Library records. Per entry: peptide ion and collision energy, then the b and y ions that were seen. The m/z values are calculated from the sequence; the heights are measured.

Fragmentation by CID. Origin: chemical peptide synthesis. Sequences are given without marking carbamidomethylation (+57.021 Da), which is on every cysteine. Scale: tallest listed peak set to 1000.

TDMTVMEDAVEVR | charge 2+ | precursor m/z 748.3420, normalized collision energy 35
<pre>
  mz[274.187] = 100 [y2]
  mz[348.122] = 50 [b3]
  mz[403.230] = 330 [y3]
  mz[449.170] = 70 [b4]
  mz[474.726] = 10 [y8²⁺]
  mz[502.298] = 170 [y4]
  mz[524.261] = 20 [y9²⁺]
  mz[548.238] = 180 [b5]
  mz[573.336] = 60 [y5]
  mz[574.784] = 60 [y10²⁺]
  mz[640.305] = 170 [y11²⁺]
  mz[679.279] = 90 [b6]
  mz[688.362] = 220 [y6]
  mz[697.818] = 20 [y12²⁺]
  mz[808.322] = 60 [b7]
  mz[817.405] = 310 [y7]
  mz[923.349] = 60 [b8]
  mz[948.445] = 1000 [y8]
  mz[994.386] = 100 [b9]
  mz[1047.514] = 200 [y9]
  mz[1093.454] = 190 [b10]
  mz[1148.562] = 160 [y10]
  mz[1222.497] = 100 [b11]
  mz[1279.602] = 20 [y11]
  mz[1321.565] = 110 [b12]
</pre>

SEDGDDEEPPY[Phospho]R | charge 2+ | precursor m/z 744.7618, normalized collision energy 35
<pre>
  mz[332.109] = 10 [b3]
  mz[418.149] = 10 [y2]
  mz[504.157] = 80 [b5]
  mz[515.201] = 120 [y3]
  mz[579.211] = 10 [y9²⁺]
  mz[612.254] = 1000 [y4]
  mz[619.184] = 60 [b6]
  mz[636.724] = 90 [y10²⁺]
  mz[701.246] = 40 [y11²⁺]
  mz[870.339] = 30 [y6]
  mz[877.269] = 360 [b8]
  mz[985.366] = 40 [y7]
  mz[1100.393] = 20 [y8]
  mz[1157.415] = 30 [y9]
  mz[1272.442] = 30 [y10]
  mz[1314.405] = 20 [b11]
</pre>

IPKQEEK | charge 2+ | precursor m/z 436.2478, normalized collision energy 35
<pre>
  mz[147.113] = 40 [y1]
  mz[211.144] = 40 [b2]
  mz[276.155] = 140 [y2]
  mz[298.674] = 10 [b5²⁺]
  mz[331.179] = 210 [y5²⁺]
  mz[339.239] = 20 [b3]
  mz[363.195] = 10 [b6²⁺]
  mz[379.706] = 1000 [y6²⁺]
  mz[405.198] = 50 [y3]
  mz[533.257] = 60 [y4]
  mz[596.340] = 210 [b5]
  mz[661.352] = 150 [y5]
  mz[725.383] = 90 [b6]
  mz[758.404] = 240 [y6]
</pre>

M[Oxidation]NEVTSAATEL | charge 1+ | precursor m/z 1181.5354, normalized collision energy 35
<pre>
  mz[391.128] = 38 [b3]
  mz[490.197] = 38 [b4]
  mz[591.244] = 75 [b5]
  mz[678.276] = 50 [b6]
  mz[692.346] = 100 [y7]
  mz[749.313] = 200 [b7]
  mz[791.415] = 88 [y8]
  mz[820.351] = 288 [b8]
  mz[920.457] = 38 [y9]
  mz[921.398] = 300 [b9]
  mz[1034.500] = 25 [y10]
  mz[1050.441] = 1000 [b10]
</pre>

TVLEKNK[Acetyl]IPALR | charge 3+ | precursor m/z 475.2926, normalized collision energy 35
<pre>
  mz[201.123] = 110 [b2]
  mz[228.650] = 50 [y4²⁺]
  mz[314.207] = 10 [b3]
  mz[428.250] = 110 [b7²⁺]
  mz[443.250] = 10 [b4]
  mz[456.293] = 500 [y4]
  mz[484.792] = 90 [b8²⁺]
  mz[491.314] = 10 [y8²⁺]
  mz[555.835] = 60 [y9²⁺]
  mz[569.377] = 10 [y5]
  mz[612.377] = 1000 [y10²⁺]
  mz[855.493] = 40 [b7]
  mz[968.578] = 20 [b8]
</pre>

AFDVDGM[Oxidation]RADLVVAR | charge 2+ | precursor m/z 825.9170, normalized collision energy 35
<pre>
  mz[552.303] = 1000 [y10²⁺]
  mz[557.377] = 889 [y5]
  mz[659.351] = 556 [y12²⁺]
  mz[1094.457] = 444 [b10]
</pre>

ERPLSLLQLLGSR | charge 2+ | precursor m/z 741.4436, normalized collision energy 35
<pre>
  mz[286.151] = 103 [b2]
  mz[319.172] = 26 [y3]
  mz[432.257] = 26 [y4]
  mz[469.277] = 13 [b8²⁺]
  mz[496.288] = 13 [b4]
  mz[545.341] = 38 [y5]
  mz[598.872] = 38 [y11²⁺]
  mz[610.872] = 26 [b11²⁺]
  mz[673.399] = 51 [y6]
  mz[676.922] = 1000 [y12²⁺]
  mz[696.404] = 38 [b6]
  mz[786.483] = 77 [y7]
  mz[809.488] = 38 [b7]
  mz[899.567] = 51 [y8]
  mz[937.547] = 64 [b8]
  mz[986.599] = 90 [y9]
  mz[1050.631] = 51 [b9]
  mz[1099.683] = 26 [y10]
  mz[1163.715] = 51 [b10]
  mz[1196.736] = 551 [y11]
  mz[1220.736] = 26 [b11]
  mz[1307.768] = 38 [b12]
</pre>

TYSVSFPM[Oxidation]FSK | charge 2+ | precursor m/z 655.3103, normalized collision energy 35
<pre>
  mz[234.145] = 20 [y2]
  mz[265.118] = 270 [b2]
  mz[352.150] = 80 [b3]
  mz[381.213] = 50 [y3]
  mz[451.219] = 60 [b4]
  mz[523.255] = 90 [y9²⁺]
  mz[528.249] = 20 [y4]
  mz[538.251] = 80 [b5]
  mz[604.786] = 30 [y10²⁺]
  mz[625.301] = 580 [y5]
  mz[685.319] = 80 [b6]
  mz[772.370] = 430 [y6]
  mz[859.402] = 920 [y7]
  mz[929.407] = 30 [b8]
  mz[958.470] = 200 [y8]
  mz[1045.502] = 1000 [y9]
  mz[1076.476] = 30 [b9]
  mz[1163.508] = 30 [b10]
</pre>

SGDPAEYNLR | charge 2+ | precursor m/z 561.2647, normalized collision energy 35
<pre>
  mz[175.119] = 10 [y1]
  mz[260.088] = 70 [b3]
  mz[288.203] = 20 [y2]
  mz[402.246] = 50 [y3]
  mz[428.178] = 40 [b5]
  mz[431.725] = 1000 [y7²⁺]
  mz[489.238] = 120 [y8²⁺]
  mz[517.749] = 10 [y9²⁺]
  mz[565.309] = 20 [y4]
  mz[694.352] = 80 [y5]
  mz[720.284] = 30 [b7]
  mz[765.389] = 40 [y6]
  mz[862.442] = 180 [y7]
  mz[947.411] = 10 [b9]
</pre>

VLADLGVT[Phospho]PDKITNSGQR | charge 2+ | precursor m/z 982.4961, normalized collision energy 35
<pre>
  mz[360.199] = 40 [y3]
  mz[399.224] = 50 [b4]
  mz[447.231] = 150 [y4]
  mz[509.767] = 20 [y9²⁺]
  mz[512.308] = 40 [b5]
  mz[558.294] = 40 [y10²⁺]
  mz[561.274] = 90 [y5]
  mz[569.329] = 90 [b6]
  mz[595.297] = 30 [b11²⁺]
  mz[648.801] = 20 [y11²⁺]
  mz[651.839] = 20 [b12²⁺]
  mz[662.322] = 400 [y6]
  mz[668.398] = 80 [b7]
  mz[698.335] = 20 [y12²⁺]
  mz[702.363] = 20 [b13²⁺]
  mz[726.846] = 190 [y13²⁺]
  mz[775.406] = 340 [y7]
  mz[783.388] = 740 [y14²⁺]
  mz[802.900] = 40 [b15²⁺]
  mz[831.411] = 30 [b16²⁺]
  mz[840.901] = 230 [y15²⁺]
  mz[849.412] = 50 [b8]
  mz[876.420] = 190 [y16²⁺]
  mz[895.440] = 40 [b17²⁺]
  mz[903.501] = 400 [y8]
  mz[932.962] = 90 [y17²⁺]
  mz[946.465] = 110 [b9]
  mz[1018.528] = 40 [y9]
  mz[1061.491] = 90 [b10]
  mz[1115.580] = 1000 [y10]
  mz[1189.586] = 70 [b11]
  mz[1296.594] = 130 [y11]
  mz[1302.671] = 50 [b12]
  mz[1395.663] = 20 [y12]
  mz[1452.684] = 90 [y13]
  mz[1517.761] = 30 [b14]
  mz[1565.768] = 20 [y14]
  mz[1751.832] = 10 [y16]
  mz[1789.873] = 10 [b17]
</pre>

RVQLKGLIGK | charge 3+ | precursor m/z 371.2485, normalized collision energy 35
<pre>
  mz[147.113] = 100 [y1]
  mz[192.621] = 30 [b3²⁺]
  mz[204.134] = 160 [y2]
  mz[256.177] = 70 [b2]
  mz[308.213] = 90 [y6²⁺]
  mz[313.211] = 30 [b5²⁺]
  mz[317.218] = 170 [y3]
  mz[341.722] = 90 [b6²⁺]
  mz[364.755] = 80 [y7²⁺]
  mz[384.235] = 490 [b3]
  mz[398.264] = 90 [b7²⁺]
  mz[430.302] = 60 [y4]
  mz[454.806] = 100 [b8²⁺]
  mz[478.319] = 20 [y9²⁺]
  mz[483.316] = 80 [b9²⁺]
  mz[487.324] = 1000 [y5]
  mz[497.319] = 840 [b4]
  mz[615.419] = 100 [y6]
  mz[625.414] = 120 [b5]
  mz[682.436] = 60 [b6]
  mz[728.503] = 20 [y7]
  mz[795.520] = 30 [b7]
</pre>

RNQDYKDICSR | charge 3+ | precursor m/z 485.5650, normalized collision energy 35
<pre>
  mz[175.119] = 40 [y1]
  mz[257.622] = 10 [b4²⁺]
  mz[262.151] = 140 [y2]
  mz[268.136] = 90 [y4²⁺]
  mz[271.151] = 20 [b2]
  mz[389.697] = 80 [y6²⁺]
  mz[403.201] = 610 [b6²⁺]
  mz[422.182] = 850 [y3]
  mz[460.715] = 760 [b7²⁺]
  mz[471.229] = 290 [y7²⁺]
  mz[514.237] = 20 [b4]
  mz[517.257] = 270 [b8²⁺]
  mz[528.743] = 590 [y8²⁺]
  mz[535.266] = 590 [y4]
  mz[592.772] = 30 [y9²⁺]
  mz[597.272] = 60 [b9²⁺]
  mz[640.788] = 30 [b10²⁺]
  mz[649.793] = 20 [y10²⁺]
  mz[650.293] = 1000 [y5]
  mz[677.300] = 50 [b5]
  mz[805.395] = 50 [b6]
  mz[920.422] = 50 [b7]
</pre>

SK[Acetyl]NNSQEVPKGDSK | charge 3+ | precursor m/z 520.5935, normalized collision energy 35
<pre>
  mz[175.090] = 30 [y3²⁺]
  mz[234.145] = 260 [y2]
  mz[258.145] = 140 [b2]
  mz[316.174] = 20 [y6²⁺]
  mz[365.708] = 50 [y7²⁺]
  mz[372.188] = 70 [b3]
  mz[406.193] = 20 [y4]
  mz[415.686] = 10 [b7²⁺]
  mz[430.230] = 30 [y8²⁺]
  mz[465.220] = 10 [b8²⁺]
  mz[486.231] = 60 [b4]
  mz[494.259] = 90 [y9²⁺]
  mz[537.775] = 70 [y10²⁺]
  mz[573.263] = 20 [b5]
  mz[594.796] = 130 [y11²⁺]
  mz[606.304] = 10 [b11²⁺]
  mz[631.341] = 90 [y6]
  mz[651.818] = 1000 [y12²⁺]
  mz[663.818] = 610 [b12²⁺]
  mz[701.321] = 30 [b6]
  mz[707.334] = 60 [b13²⁺]
  mz[730.409] = 30 [y7]
  mz[736.871] = 10 [y13²⁺]
  mz[830.364] = 50 [b7]
  mz[859.452] = 20 [y8]
  mz[929.432] = 70 [b8]
</pre>

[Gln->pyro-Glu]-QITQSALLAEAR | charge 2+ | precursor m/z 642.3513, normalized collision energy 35
<pre>
  mz[246.156] = 300 [y2]
  mz[326.171] = 460 [b3]
  mz[375.199] = 690 [y3]
  mz[446.236] = 1000 [y4]
  mz[454.230] = 120 [b4]
  mz[479.769] = 80 [y9²⁺]
  mz[530.293] = 310 [y10²⁺]
  mz[541.262] = 140 [b5]
  mz[559.320] = 700 [y5]
  mz[586.835] = 20 [y11²⁺]
  mz[612.299] = 260 [b6]
  mz[672.404] = 440 [y6]
  mz[725.383] = 670 [b7]
  mz[743.441] = 180 [y7]
  mz[830.473] = 260 [y8]
  mz[838.467] = 780 [b8]
  mz[909.504] = 630 [b9]
  mz[958.532] = 20 [y9]
  mz[1038.547] = 190 [b10]
  mz[1109.584] = 70 [b11]
</pre>